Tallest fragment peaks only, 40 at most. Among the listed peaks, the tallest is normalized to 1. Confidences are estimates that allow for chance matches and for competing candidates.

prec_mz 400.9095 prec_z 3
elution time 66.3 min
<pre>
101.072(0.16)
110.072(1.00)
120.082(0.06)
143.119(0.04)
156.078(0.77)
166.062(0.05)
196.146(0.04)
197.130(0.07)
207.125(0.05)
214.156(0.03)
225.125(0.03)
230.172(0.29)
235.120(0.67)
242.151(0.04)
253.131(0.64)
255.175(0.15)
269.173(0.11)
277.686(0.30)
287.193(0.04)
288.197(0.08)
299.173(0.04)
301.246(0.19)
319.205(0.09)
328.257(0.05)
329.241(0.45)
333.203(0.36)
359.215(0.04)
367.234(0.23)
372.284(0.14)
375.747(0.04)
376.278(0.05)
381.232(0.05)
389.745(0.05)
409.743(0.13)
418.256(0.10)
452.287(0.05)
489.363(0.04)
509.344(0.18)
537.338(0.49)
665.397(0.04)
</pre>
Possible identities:
1. [+229.1629]-VAHQLGIPH - 99%
Elemental formula: C52[13C]4H90N15[15N]O13; Calculated mass: 1199.6978 Da; Explained intensity: 80%; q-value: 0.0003; Species: Desulfitobacterium hafniense; Cleavage: one end was not made by the enzyme; Residues whose order the peaks leave open: A2-H3
Fragment assignments:
y1 156.078
y2 253.131
b1 329.241
b3 537.338
b3++ 269.173
b4 665.397
b4++ 333.203
b5++ 389.745
b6++ 418.256
y2-H2O 235.120
b5-NH3++ 381.232
b6-NH3++ 409.743
a1 301.246
a2 372.284
a3 509.344
QL-CO internal 214.156
QL internal 242.151
QLG internal 299.173
Imm-Q 101.072
Imm-H 110.072
whole tag 230.172

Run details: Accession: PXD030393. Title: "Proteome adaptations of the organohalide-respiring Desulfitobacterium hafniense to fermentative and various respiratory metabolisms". Species sampled: Desulfitobacterium hafniense DCB-2. Sample conditions: strain: DCB-2; material: cells; extract: OFF-Gel peptide fraction; fraction: 10. The proteins were cleaved with trypsin. Fragmentation: HCD; instrument: Orbitrap Fusion Lumos.